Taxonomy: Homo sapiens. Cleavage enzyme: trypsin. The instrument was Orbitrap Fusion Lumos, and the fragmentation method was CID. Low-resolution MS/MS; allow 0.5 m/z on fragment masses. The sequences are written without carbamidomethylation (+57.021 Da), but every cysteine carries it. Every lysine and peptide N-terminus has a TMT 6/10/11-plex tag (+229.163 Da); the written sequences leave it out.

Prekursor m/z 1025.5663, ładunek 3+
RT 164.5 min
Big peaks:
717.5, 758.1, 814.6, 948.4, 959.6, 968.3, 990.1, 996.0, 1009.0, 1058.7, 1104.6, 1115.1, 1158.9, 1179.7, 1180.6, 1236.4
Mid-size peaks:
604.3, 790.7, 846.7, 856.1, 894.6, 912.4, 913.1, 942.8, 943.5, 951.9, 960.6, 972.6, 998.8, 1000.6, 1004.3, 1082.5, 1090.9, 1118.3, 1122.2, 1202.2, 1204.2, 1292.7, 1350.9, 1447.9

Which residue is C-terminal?
Lysine, symbol K.

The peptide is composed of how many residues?
20 residues long.

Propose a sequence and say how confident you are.
EKIEAELQDICNDVLELLDK [99%]

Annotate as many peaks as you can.
604.3 → y3
717.5 → y4
758.1 → b9^2
814.6 → b10^2
846.7 → y5
894.6 → b11^2
951.9 → b12^2
959.6 → y6
960.6 → y6 M+1
1009.0 → b13^2
1058.7 → y7
1115.1 → b15^2
1158.9 → b6
1179.7 → b16^2
1236.4 → b17^2
1292.7 → b18^2
1447.9 → y10

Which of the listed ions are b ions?
b6, b9, b10, b11, b12, b13, b15, b16, b17 and b18.